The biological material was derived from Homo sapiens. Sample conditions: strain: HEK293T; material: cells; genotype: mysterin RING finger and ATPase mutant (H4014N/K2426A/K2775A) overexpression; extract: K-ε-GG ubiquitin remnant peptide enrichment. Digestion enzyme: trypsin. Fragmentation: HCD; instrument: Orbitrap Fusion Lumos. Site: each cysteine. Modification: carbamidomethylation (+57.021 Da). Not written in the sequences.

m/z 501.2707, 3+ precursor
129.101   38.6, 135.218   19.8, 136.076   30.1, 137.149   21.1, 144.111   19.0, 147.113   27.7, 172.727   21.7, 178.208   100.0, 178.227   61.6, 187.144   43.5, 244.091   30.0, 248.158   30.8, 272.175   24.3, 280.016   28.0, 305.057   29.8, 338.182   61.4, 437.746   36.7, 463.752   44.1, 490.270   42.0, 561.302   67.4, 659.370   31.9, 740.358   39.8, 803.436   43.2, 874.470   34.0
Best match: LTQDAVAK(gg)ANQTK (prob. 99%)
Mods: a diglycine remnant of ubiquitin on K8 | Chemical formula: C62H108N20O23 | Explained intensity: 39% | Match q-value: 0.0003 | Species: Homo sapiens | Neutral mass: 1500.790 Da
Explained peaks:
y1-H2O: 129.101
y1: 147.113
a2: 187.144
y2: 248.158
y7 2+: 437.746
y4: 490.270
y5: 561.302
y6: 803.436
y7: 874.470